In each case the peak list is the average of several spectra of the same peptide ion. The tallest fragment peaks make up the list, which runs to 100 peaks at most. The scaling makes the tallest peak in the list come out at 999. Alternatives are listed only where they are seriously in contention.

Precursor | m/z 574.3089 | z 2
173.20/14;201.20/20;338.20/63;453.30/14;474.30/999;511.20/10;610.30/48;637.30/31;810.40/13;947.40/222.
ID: TVPNVAIDYR
Reliability: 90%
Modifications: none; Calculated mass: 1146.6033 Da; Bonds covered: 4 of 9; From protein: Aconitate hydratase, mitochondrial (SPAC24C9.06c, O13966); Taxon: Schizosaccharomyces pombe; Residues whose order the peaks leave open: T1-V2, P3-V5, A6-I7, Y9-R10
What each peak is:
173.20	a2
201.20	b2
338.20	y2
453.30	y3
474.30	y8²⁺
511.20	b5
637.30	y5
810.40	b8
947.40	y8

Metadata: Taxonomy: Schizosaccharomyces pombe. MS/MS fragmentation: CID. Fragment tolerance: 0.5 m/z.